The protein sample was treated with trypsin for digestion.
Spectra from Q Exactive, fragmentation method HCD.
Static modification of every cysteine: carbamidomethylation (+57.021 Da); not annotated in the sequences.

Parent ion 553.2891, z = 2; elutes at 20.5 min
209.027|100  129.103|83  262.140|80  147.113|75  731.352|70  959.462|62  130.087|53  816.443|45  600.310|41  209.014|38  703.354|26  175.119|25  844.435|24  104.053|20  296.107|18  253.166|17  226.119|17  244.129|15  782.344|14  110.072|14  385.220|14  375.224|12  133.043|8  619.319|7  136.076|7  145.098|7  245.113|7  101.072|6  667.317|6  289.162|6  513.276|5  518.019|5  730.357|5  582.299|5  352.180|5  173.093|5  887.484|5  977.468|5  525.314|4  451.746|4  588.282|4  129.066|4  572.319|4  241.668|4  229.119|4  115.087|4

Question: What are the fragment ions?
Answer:
- 147.113: y_1 +K
- 262.140: y_2 +D
- 375.224: y_3 +I
- 385.220: b_3 +IRD
- 513.276: b_4 +Q
- 600.310: b_5 +S
- 731.352: b_6 +M
- 844.435: b_7 +I
- 959.462: b_8 +D
- 129.103: y_1-H2O
- 130.087: y_1-NH3
- 244.129: y_2-H2O
- 245.113: y_2-NH3
- 352.180: y_6-H2O++
- 253.166: b_2-NH3
- 582.299: b_5-H2O
- 572.319: a_5
- 703.354: a_6
- 816.443: a_7
- 229.119: int(ID)
- 101.072: imm(Q)
- 104.053: imm(M)

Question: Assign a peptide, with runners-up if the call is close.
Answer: IRDQSMIDK, 99%

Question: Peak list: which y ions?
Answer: y1, y2 and y3.

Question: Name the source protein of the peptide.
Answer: AAA domain-containing protein (A0A1I8GVT8), residues 2022 to 2030; it is shared, with other genes numbering 6.